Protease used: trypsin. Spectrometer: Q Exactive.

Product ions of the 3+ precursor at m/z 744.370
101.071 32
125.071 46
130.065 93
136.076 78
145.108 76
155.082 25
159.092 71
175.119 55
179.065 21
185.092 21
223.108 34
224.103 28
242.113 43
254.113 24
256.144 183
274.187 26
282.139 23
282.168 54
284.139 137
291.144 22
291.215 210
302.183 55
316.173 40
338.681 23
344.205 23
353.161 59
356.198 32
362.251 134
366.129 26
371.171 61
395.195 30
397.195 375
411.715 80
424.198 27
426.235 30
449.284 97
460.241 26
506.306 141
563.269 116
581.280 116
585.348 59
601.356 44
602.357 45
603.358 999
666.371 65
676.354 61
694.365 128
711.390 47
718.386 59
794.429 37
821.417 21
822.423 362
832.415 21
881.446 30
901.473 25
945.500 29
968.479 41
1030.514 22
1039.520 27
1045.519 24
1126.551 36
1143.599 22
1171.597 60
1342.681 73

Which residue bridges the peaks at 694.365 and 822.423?
The residue mass of glutamine (Q) is 128.059, which matches the gap of 128.058.

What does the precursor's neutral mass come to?
2230.088 Da = 3 × (m/z − 1.00728).

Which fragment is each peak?
y1 at 291.215 | y2 at 362.251 | y3 at 449.284 | y4 at 506.306 | y5 at 603.358 | y5^2 at 302.183 | y6 at 718.386 | y7 at 881.446 | y8 at 968.479 | y9 at 1039.520 | y10 at 1126.551 | b1 at 282.168 | b2 at 397.195 | b4 at 581.280 | b4^2 at 291.144 | b5 at 694.365 | b6 at 822.423 | b6^2 at 411.715 | b7^2 at 460.241 | y1-17 at 274.187 | y5-18 at 585.348 | b4-18 at 563.269 | b4-18^2 at 282.139 | b5-18 at 676.354 | b5-18^2 at 338.681 | b7-18 at 901.473 | a5 at 666.371 | a6 at 794.429 | int PG at 155.082 | int PS at 185.092 | int PGS-18 at 224.103 | int PGS at 242.113 | int PW-28 at 256.144 | int PW at 284.139 | int PWS-18 at 353.161 | int SYD at 366.129 | int PWS at 371.171 | int PSLQ at 426.235 | Q immonium at 101.071 | Y immonium at 136.076 | W immonium at 159.092 | whole tag at 145.108

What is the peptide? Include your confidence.
[iTRAQ4plex]-HDPSLQPWSASYDPGSAK[iTRAQ4plex], high, 99%